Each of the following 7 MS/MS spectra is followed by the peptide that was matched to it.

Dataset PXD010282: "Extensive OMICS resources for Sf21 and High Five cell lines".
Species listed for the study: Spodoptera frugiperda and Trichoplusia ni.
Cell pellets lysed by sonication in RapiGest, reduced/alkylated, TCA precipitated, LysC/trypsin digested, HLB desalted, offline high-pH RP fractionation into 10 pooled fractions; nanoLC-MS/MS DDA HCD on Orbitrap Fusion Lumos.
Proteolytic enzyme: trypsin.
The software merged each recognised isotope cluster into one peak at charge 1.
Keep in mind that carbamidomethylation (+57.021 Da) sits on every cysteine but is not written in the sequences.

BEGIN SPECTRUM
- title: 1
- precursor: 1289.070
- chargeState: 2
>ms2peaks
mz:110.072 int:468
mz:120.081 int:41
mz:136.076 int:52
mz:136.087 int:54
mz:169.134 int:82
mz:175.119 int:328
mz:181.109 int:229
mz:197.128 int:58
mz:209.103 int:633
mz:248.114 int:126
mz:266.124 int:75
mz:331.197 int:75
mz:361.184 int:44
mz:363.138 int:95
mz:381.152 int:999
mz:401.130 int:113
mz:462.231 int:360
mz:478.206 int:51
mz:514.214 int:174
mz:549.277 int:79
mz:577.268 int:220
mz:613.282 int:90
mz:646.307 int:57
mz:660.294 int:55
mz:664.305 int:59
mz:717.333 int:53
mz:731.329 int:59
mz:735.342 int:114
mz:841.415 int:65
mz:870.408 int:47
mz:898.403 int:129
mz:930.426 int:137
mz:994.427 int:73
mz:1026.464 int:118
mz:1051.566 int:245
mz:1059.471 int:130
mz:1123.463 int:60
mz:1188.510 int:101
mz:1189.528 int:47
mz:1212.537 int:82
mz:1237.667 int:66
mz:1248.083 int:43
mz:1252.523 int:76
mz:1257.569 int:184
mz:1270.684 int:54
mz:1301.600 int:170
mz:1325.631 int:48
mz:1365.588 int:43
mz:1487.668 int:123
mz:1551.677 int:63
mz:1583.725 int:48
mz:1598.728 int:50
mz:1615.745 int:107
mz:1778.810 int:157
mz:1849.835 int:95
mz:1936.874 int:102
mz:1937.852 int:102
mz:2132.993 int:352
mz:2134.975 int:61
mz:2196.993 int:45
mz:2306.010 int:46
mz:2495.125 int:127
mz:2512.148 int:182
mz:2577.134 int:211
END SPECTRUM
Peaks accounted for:
b4	381.152
b2	209.103
imm H	110.072
y4	462.231
y19-64	2132.993
y1	175.119
a2	181.109
b6	577.268
precursor	2577.134
y12-64	1301.600
y9-64	930.426
y10-64	1059.471
b9	898.403
b3-18	248.114
y13-64	1487.668
b10	1026.464
b8	735.342
y14-64	1615.745
y17-64	1936.874
y11-64	1188.510
y16-64	1849.835
b4-18	363.138
internal PV-28	169.134
b11	1212.537
a6	549.277
y11	1252.523
b3	266.124
y9	994.427
y13	1551.677
y10	1123.463
y7-64	731.329
b7	664.305
internal PV	197.128
y6-64	660.294
b8-18	717.333
imm Y	136.076
b5	478.206
b12	1325.631
b14	1583.725
a9	870.408
y19	2196.993
y3	361.184
y12	1365.588
Peptide: HAGDPVSAYQWLEEAQAM(+15.99)DTADR (99%)

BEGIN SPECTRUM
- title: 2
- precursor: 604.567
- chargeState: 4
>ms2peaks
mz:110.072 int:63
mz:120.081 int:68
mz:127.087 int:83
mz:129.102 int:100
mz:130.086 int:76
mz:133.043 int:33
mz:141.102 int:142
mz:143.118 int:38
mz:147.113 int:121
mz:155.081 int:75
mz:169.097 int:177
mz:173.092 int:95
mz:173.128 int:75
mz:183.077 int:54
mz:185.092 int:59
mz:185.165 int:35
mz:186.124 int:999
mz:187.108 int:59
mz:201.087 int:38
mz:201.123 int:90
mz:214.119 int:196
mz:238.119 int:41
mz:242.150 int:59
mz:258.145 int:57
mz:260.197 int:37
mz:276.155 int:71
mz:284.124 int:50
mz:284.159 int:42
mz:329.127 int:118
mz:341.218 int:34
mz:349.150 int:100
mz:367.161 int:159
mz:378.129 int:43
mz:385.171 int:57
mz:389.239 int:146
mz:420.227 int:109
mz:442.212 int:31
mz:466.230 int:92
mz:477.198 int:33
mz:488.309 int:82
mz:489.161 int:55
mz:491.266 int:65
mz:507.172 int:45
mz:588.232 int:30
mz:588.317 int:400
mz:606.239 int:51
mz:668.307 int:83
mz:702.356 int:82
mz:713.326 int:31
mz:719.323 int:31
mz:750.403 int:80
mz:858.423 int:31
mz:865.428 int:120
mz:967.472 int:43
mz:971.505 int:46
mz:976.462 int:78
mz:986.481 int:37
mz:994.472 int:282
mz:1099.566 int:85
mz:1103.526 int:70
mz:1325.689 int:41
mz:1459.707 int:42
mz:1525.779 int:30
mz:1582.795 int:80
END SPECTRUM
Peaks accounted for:
y5	588.317
y1	147.113
internal PAC	329.127
y3	420.227
y1-18	129.102
a2	173.092
y20-17^2+	1099.566
y6	702.356
b15-18	1582.795
y1-17	130.086
y4	491.266
imm H	110.072
internal AGI	242.150
b4-18	385.171
b2-18	183.077
b3-18	284.124
b12-18	1325.689
b2	201.087
y2	260.197
internal VLQ	341.218
imm C(cam)	133.043
internal PACL	442.212
b14-18	1525.779
Peptide: EATTVLQVIHHNEAGINPACLK (90%)

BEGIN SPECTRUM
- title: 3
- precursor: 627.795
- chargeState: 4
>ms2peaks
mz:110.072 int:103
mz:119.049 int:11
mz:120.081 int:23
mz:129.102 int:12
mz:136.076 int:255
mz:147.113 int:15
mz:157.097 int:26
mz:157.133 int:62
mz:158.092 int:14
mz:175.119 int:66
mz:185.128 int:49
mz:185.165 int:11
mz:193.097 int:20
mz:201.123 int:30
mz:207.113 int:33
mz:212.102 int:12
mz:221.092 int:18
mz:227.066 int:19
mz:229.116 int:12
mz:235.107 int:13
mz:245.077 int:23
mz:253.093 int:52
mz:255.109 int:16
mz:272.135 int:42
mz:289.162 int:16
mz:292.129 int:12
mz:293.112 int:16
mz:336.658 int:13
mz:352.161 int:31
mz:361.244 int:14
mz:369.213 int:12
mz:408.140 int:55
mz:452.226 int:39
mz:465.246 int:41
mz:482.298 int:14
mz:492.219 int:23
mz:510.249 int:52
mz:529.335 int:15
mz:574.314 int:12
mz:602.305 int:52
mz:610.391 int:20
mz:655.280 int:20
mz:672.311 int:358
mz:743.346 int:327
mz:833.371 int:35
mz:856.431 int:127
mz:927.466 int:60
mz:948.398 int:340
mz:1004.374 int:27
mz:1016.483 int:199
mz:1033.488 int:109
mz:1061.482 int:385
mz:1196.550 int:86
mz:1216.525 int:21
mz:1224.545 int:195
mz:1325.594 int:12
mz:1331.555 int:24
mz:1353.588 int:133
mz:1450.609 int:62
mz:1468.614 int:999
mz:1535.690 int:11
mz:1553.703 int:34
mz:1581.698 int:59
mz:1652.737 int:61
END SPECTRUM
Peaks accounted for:
b12	1468.614
b9	1061.482
y5	672.311
b8	948.398
y6	743.346
imm Y	136.076
b10	1224.545
b11	1353.588
y7	856.431
a9	1033.488
imm H	110.072
a10	1196.550
y1	175.119
internal IA-28	157.133
b12-18	1450.609
b14	1652.737
y8	927.466
b13	1581.698
internal YED	408.140
b2	253.093
b5	602.305
internal IA	185.128
y2-17	272.135
b4	465.246
y3	452.226
b7	833.371
a13	1553.703
internal AY-28	207.113
b3	352.161
internal DL-28	201.123
y4-17	492.219
internal ED	245.077
y5-17	655.280
internal YG-28	193.097
internal ED-18	227.066
internal YG	221.092
internal YE	293.112
y2	289.162
y1-17	158.092
y5^2+	336.658
internal AY	235.107
a11	1325.594
internal DL	229.116
internal AYG	292.129
Peptide: HDVIHACDLYEDIAIAYGYNR (99%)

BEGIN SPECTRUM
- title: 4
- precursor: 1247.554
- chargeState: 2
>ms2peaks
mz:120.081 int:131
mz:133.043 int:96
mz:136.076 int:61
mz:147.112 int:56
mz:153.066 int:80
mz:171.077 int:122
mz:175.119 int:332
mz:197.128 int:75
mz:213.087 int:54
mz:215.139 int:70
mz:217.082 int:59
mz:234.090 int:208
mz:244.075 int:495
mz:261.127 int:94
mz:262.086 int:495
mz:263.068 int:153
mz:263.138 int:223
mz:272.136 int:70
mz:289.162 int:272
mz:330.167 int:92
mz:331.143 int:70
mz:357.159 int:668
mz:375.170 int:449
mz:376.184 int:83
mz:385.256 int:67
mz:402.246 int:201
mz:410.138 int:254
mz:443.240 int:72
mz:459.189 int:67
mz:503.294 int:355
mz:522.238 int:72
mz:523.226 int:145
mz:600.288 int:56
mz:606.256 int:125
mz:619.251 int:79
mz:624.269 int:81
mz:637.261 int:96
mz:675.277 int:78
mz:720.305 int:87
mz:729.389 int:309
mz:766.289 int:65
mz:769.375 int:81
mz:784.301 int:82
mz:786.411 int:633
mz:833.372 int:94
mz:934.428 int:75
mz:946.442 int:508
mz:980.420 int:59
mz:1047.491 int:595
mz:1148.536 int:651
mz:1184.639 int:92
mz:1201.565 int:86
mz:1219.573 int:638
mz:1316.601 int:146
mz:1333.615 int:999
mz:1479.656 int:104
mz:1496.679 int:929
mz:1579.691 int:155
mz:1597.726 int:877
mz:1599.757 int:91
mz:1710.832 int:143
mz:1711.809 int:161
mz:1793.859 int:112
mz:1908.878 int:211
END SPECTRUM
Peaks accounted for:
y12	1333.615
y13	1496.679
y14	1597.726
b3-18	357.159
y10	1148.536
y11	1219.573
y7	786.411
y9	1047.491
y8	946.442
b2-18	244.075
b2	262.086
b3	375.170
y4	503.294
y1	175.119
y6	729.389
y2	289.162
internal FDM(+15.99)	410.138
y17-64	1908.878
a2	234.090
y3	402.246
internal DM(+15.99)	263.068
y12-17	1316.601
internal LFDM(+15.99)	523.226
imm F	120.081
y16-64	1793.859
y13-17	1479.656
a1	133.043
b5	637.261
internal M(+15.99)L	261.127
b6-64	720.305
y11-18	1201.565
internal LFD	376.184
b6	784.301
b5-18	619.251
b8-64	934.428
internal TL-18	197.128
b4	522.238
y2-17	272.136
internal TL	215.139
b6-18	766.289
imm Y	136.076
b8-18	980.420
Peptide: CTLFDM(+15.99)LTYNATTCGPETLNR (99%)

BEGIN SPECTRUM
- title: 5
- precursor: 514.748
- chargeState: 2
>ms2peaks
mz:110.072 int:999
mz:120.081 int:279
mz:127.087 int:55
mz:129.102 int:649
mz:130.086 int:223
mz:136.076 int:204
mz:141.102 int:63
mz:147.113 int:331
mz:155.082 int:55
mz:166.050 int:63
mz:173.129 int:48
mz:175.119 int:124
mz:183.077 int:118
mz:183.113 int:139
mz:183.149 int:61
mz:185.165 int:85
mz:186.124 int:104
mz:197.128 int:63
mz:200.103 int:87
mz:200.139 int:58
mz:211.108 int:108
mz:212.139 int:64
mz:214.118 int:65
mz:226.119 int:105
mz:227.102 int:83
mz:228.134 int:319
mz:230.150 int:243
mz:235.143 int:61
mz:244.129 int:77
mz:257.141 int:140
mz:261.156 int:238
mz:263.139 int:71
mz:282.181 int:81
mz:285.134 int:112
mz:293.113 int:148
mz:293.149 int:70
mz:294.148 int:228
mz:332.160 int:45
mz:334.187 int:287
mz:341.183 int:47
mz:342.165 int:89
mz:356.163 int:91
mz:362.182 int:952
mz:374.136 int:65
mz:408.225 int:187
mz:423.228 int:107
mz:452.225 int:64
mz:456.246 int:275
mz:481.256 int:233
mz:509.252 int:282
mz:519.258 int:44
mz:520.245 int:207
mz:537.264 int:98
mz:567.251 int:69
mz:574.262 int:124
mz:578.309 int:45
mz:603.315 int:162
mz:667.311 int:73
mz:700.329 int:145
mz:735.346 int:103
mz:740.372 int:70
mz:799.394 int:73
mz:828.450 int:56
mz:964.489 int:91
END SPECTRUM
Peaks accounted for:
imm H	110.072
b3	362.182
y1-18	129.102
y1	147.113
a3	334.187
b4	509.252
imm F	120.081
y4-64	456.246
y2-64	230.150
a4	481.256
y2	294.148
y1-17	130.086
y4	520.245
y5-64	603.315
b6	735.346
y5	667.311
y6-64	740.372
internal PEM(+15.99)	374.136
a2	197.128
Peptide: (-17.03)-QLHFPEM(+15.99)K (98%)

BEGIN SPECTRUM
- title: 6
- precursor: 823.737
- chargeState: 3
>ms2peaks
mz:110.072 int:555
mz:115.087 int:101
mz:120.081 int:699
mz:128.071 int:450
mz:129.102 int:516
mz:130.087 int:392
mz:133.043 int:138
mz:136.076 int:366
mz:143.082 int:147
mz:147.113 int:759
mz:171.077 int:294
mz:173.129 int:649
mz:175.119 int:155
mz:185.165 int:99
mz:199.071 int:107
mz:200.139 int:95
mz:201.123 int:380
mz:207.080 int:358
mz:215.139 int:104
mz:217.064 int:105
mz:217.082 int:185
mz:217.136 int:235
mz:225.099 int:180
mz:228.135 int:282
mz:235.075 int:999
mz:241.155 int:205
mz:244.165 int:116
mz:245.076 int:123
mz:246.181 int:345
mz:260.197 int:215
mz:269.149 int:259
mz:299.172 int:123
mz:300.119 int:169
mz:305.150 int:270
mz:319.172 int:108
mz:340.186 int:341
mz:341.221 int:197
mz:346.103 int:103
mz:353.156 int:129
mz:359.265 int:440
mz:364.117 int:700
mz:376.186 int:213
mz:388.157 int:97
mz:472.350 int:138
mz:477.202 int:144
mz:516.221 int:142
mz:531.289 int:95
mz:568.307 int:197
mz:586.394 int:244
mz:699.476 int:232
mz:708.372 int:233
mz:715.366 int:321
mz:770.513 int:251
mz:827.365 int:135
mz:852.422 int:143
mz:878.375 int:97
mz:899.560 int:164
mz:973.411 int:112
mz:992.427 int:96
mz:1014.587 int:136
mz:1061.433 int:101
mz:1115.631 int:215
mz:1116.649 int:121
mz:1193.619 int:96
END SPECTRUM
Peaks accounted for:
b2	235.075
y1	147.113
b3	364.117
imm F	120.081
imm H	110.072
y1-18	129.102
y3	359.265
y1-17	130.087
imm Y	136.076
a2	207.080
y2	246.181
b2-64	171.077
internal LN	228.135
y7	770.513
y5	586.394
y6	699.476
y10	1115.631
internal LNI	341.221
internal SE	217.082
internal SH	225.099
b3-64	300.119
y8	899.560
b4	477.202
internal YSHQ	516.221
y4	472.350
y9	1014.587
internal SHQ	353.156
internal DE	245.076
internal ALN	299.172
internal SE-18	199.071
b2-18	217.064
b3-18	346.103
b9-18	1061.433
internal LN-28	200.139
Peptide: M(+15.99)SEIYSHQSFQTDEALNILVK (99%)

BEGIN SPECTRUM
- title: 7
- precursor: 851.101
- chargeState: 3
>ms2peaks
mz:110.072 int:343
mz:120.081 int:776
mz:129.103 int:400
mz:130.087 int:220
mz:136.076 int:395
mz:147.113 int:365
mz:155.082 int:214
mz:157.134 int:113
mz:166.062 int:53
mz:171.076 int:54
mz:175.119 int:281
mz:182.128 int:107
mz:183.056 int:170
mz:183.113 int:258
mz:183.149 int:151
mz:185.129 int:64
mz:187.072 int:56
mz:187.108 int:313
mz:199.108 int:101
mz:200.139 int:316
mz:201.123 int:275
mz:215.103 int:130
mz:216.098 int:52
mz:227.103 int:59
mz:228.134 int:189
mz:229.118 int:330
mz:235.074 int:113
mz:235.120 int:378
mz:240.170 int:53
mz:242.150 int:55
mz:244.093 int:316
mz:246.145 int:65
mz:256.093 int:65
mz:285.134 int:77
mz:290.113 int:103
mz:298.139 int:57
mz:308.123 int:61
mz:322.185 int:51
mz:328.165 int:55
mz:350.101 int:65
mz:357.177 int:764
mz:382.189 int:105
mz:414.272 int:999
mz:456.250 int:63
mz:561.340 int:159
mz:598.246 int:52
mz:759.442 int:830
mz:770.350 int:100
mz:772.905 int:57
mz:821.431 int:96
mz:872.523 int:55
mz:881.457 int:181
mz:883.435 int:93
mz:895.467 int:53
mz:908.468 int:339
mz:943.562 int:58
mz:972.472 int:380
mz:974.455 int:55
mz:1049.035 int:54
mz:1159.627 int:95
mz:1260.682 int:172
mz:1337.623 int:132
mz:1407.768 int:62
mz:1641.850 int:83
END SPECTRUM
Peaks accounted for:
y4	414.272
y7	759.442
imm F	120.081
b3	357.177
y1-18	129.103
imm Y	136.076
internal PH	235.120
y1	147.113
imm H	110.072
b2	229.118
internal QV-28	200.139
internal DQ	244.093
a2	201.123
y1-17	130.087
internal PG	155.082
internal QV	228.134
y12	1260.682
y5	561.340
internal AL-28	157.134
internal FPH	382.189
internal GSY-18	290.113
internal PT	199.108
y15^2+	821.431
y11	1159.627
y15	1641.850
internal HF	285.134
internal AL	185.129
b4	456.250
y13	1407.768
internal GSY	308.123
y9	943.562
y14^2+	772.905
y8	872.523
internal DQ-28	216.098
Peptide: LDQVGSYFPHFTSEALPTFPGIK (99%)